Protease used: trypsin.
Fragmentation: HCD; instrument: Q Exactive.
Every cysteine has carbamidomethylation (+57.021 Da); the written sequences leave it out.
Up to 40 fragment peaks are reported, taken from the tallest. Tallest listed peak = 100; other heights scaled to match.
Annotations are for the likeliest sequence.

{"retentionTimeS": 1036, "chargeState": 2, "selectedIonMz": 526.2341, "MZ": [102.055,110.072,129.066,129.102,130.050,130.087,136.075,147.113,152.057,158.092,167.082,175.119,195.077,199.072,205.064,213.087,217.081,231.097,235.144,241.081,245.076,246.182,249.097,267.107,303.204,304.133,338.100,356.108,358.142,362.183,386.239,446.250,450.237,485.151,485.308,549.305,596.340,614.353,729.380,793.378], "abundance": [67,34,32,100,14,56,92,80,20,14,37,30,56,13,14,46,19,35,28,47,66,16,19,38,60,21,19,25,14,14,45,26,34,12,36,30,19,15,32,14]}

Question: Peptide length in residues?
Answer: Residues: 9.

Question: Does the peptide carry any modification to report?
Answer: Yes - oxidation on M6.

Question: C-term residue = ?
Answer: K, that is, lysine.

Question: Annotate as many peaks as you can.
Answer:
y1 +K	147.113
y2 +V	246.182
y3 +G	303.204
y4 +M[Oxidation]	450.237
y5 +V	549.305
y7 +DE	793.378
y1-H2O	129.102
y1-NH3	130.087
y4-CH4SO	386.239
y5-CH4SO	485.308
y6-CH4SO	614.353
y7-CH4SO	729.380
b2-H2O	241.081
b3-H2O	356.108
b4-H2O	485.151
a1	102.055
a2	231.097
int(VM[Oxidation]G)	304.133

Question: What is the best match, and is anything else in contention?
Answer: EEDEVM[Oxidation]GVK
Chance of being right: 99%
Alternatives: none close

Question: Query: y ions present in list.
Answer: y1, y2, y3, y4, y5 and y7.